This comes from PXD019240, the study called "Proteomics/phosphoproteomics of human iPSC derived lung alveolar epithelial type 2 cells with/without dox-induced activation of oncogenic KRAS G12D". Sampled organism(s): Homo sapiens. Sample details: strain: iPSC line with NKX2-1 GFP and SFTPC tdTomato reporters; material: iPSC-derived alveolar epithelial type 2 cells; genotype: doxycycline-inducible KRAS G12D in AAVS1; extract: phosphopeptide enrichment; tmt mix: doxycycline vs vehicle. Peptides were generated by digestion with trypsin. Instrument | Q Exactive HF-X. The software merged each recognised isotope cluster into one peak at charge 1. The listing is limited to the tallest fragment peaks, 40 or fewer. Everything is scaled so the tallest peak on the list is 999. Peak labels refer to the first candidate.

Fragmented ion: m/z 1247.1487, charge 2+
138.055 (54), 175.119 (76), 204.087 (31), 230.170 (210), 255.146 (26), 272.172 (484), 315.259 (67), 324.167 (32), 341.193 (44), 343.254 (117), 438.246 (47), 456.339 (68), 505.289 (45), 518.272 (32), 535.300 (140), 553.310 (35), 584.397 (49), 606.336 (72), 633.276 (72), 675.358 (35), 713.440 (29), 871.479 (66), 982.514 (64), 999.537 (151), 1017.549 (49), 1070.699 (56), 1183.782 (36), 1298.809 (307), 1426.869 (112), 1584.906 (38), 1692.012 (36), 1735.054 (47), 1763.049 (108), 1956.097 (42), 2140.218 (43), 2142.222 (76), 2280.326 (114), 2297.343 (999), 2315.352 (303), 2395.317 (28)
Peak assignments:
  175.12 y1+ +R
  272.17 y2+ +P
  633.28 y5+ +PPS[+79.9663]
  343.25 b1+ +[+229.1629]-I
  456.34 b2+ +L
  584.40 b3+ +Q
  713.44 b4+ +E
  1070.70 b5+ +K[+229.1629]
  1183.78 b6+ +L
  1298.81 b7+ +D
  1426.87 b8+ +Q
  255.15 y2-NH3+
  341.19 y3-H3PO4+
  438.25 y4-H3PO4+
  535.30 y5-H3PO4+
  606.34 y6-H3PO4+
  1692.01 b11-H3PO4+
  1763.05 b12-H3PO4+
  315.26 a1+
  230.17 intact tag
Leading candidate: [+229.1629]-ILQEK[+229.1629]LDQPVS[+79.9663]APPS[+79.9663]PR
Estimated probability: 99%
Modifications: a TMT 6/10/11-plex tag on the N-terminus, a TMT 6/10/11-plex tag on K5, phosphorylation on S11 and phosphorylation on S15 | Monoisotopic mass: 2492.2847 Da | Precursor error: -0.7 ppm | Bonds covered: 11 of 16 | Species: Homo sapiens | Stretches of unproven order: P9-A12, P13-S15